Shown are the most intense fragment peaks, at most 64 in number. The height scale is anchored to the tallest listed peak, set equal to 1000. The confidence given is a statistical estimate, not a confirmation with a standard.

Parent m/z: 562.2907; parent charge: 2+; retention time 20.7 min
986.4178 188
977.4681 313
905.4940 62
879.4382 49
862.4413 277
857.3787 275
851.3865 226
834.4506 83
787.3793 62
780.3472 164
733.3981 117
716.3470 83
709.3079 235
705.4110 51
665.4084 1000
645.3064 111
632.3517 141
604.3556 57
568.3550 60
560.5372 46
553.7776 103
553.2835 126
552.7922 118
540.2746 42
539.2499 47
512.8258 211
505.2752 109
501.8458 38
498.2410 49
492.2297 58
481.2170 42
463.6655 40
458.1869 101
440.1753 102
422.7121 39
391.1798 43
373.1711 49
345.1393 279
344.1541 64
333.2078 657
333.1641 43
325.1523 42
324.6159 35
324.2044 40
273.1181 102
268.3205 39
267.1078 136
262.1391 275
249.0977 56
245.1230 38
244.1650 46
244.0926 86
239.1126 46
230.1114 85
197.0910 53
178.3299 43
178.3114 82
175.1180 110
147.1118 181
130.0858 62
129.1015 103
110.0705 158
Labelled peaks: y1+ +K at 147.1118; y2+ +D at 262.1391; y3+ +E at 391.1798; y4+ +T at 492.2297; b6+ at 632.3517; b7+ +T at 733.3981; b8+ +E at 862.4413; b9+ +D at 977.4681; y1-H2O+ at 129.1015; y1-NH3+ at 130.0858; y3-H2O+ at 373.1711; a6+ at 604.3556; a8+ at 834.4506; precursor-H2O++ at 553.2835; precursor-NH3++ at 553.7776; internal-ATG at 230.1114
Suggested sequence: RFATGVTEDK
Estimated confidence: very likely
Competing matches: -
Molecular formula: C48H78N14O17 | Error: -0.1 ppm | Matched intensity: 27% | Cleavages seen: 4 of 9 | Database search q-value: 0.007 | Organism: Rhodotorula toruloides | Precursor neutral mass: 1122.567 Da | Order not fixed by the main ion series: R1-V6

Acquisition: Species listed for the study: Yarrowia lipolytica and Rhodotorula toruloides. Conditions of this sample: strain: IFO0880; material: cells; method: label-free data-dependent acquisition, Orbitrap Fusion Lumos. Digestion: trypsin. Fragmented by HCD.